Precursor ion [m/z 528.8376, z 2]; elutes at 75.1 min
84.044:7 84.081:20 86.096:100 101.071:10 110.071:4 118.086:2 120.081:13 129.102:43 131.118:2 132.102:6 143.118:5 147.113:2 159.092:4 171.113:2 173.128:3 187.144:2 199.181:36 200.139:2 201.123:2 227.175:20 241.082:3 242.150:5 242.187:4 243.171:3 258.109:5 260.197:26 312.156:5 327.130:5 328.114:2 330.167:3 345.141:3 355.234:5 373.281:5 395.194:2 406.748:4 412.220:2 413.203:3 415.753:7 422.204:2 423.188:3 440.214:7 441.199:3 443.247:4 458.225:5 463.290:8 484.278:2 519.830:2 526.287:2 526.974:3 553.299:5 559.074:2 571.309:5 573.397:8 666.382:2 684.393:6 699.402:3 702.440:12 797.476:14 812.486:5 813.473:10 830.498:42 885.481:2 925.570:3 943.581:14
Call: ILQESLIKL (confident)
Theoretical neutral mass: 1055.6590 Da
Error: +1.5 ppm
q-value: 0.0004
Source protein: Myotubularin-related protein 9 (MTMR9, Q96QG7)
Fragment matches: 84.044 = imm E-H2O | 84.081 = imm K-NH3 | 86.096 = imm L/I | 101.071 = imm Q | 132.102 = y1 | 173.128 = int. SL-CO | 199.181 = a2 | 201.123 = int. SL | 227.175 = b2 | 242.150 = int. LQ | 242.187 = y2-H2O | 243.171 = y2-NH3 | 258.109 = int. QE | 260.197 = y2 | 312.156 = int. ESL-H2O | 327.130 = int. QES-H2O | 330.167 = int. ESL | 345.141 = int. QES | 355.234 = b3 | 373.281 = y3 | 406.748 = y7-H2O++ | 415.753 = y7++ | 443.247 = int. ESLI | 458.225 = int. LQES | 463.290 = b8++ | 484.278 = b4 | 519.830 = parent-H2O++ | 553.299 = b5-H2O | 571.309 = b5 | 573.397 = y5 | 666.382 = b6-H2O | 684.393 = b6 | 702.440 = y6 | 797.476 = b7 | 812.486 = y7-H2O | 813.473 = y7-NH3 | 830.498 = y7 | 925.570 = b8 | 943.581 = y8

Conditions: Species of origin: Homo sapiens. Sample details: run type: fraction series; strain: SK-N-MC expressing HLA-A*02:01; material: cells; health: Ewing sarcoma; treatment: interferon gamma; dose: 100 IU/mL; time: 24 h; extract: HLA class I peptides (bb7.2 immunoprecipitation); fraction: 7. These are peptides measured without any protease digest. MS/MS on Orbitrap Fusion, fragmentation by HCD.